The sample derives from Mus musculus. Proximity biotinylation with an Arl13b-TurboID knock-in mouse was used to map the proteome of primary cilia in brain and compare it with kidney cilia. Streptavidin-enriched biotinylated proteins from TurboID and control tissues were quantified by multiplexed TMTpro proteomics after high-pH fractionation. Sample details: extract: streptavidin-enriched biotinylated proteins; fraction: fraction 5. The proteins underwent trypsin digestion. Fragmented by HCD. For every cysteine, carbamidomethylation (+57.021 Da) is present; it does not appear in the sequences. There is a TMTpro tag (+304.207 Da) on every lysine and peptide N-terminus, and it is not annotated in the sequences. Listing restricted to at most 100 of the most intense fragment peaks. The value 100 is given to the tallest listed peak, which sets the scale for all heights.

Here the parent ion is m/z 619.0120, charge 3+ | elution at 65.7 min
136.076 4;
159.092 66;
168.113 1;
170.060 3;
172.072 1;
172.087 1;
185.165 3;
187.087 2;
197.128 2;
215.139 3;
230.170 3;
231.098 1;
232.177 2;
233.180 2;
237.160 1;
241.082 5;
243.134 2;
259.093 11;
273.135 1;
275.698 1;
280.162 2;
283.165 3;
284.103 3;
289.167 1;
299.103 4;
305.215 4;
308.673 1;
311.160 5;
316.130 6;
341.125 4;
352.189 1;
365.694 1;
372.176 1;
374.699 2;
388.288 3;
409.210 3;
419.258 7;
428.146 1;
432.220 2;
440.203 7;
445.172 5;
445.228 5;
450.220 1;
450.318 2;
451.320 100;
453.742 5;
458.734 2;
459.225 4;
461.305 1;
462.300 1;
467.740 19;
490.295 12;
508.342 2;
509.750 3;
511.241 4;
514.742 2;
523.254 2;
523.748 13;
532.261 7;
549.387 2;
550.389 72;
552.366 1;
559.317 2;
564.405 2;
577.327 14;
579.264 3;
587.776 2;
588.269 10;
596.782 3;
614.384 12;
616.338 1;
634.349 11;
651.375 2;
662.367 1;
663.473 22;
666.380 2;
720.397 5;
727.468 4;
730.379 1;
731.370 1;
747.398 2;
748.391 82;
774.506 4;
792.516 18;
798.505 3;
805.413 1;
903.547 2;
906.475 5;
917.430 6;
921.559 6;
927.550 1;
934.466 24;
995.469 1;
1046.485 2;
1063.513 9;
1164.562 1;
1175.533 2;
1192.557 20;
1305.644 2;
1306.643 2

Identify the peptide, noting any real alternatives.
NASGNWEELVK
Confidence: almost certain

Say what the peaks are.
| m/z | ion |
|---|---|
| 451.320 | y1+ |
| 550.389 | y2+ |
| 275.698 | y2++ |
| 663.473 | y3+ |
| 792.516 | y4+ |
| 921.559 | y5+ |
| 419.258 | b1+ |
| 490.295 | b2+ |
| 577.327 | b3+ |
| 634.349 | b4+ |
| 748.391 | b5+ |
| 934.466 | b6+ |
| 1063.513 | b7+ |
| 1192.557 | b8+ |
| 1305.644 | b9+ |
| 774.506 | y4-H2O+ |
| 903.547 | y5-H2O+ |
| 559.317 | b3-H2O+ |
| 616.338 | b4-H2O+ |
| 730.379 | b5-H2O+ |
| 731.370 | b5-NH3+ |
| 1046.485 | b7-NH3+ |
| 1175.533 | b8-NH3+ |
| 462.300 | a2+ |
| 720.397 | a5+ |
| 906.475 | a6+ |
| 1164.562 | a8+ |
| 172.072 | int(GN) |
| 215.139 | int(EL-CO) |
| 231.098 | int(EE-CO) |
| 241.082 | int(EE-H2O) |
| 243.134 | int(EL) |
| 259.093 | int(EE) |
| 316.130 | int(WE) |
| 372.176 | int(EEL) |
| 445.172 | int(WEE) |
| 159.092 | imm W |
| 305.215 | tag ion |
| 1306.643 | b9+ isotope |

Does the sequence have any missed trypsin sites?
None present.

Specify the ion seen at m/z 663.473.
What appears at m/z 663.473 is y3+, namely the last 3 residues (LVK), charge 1+.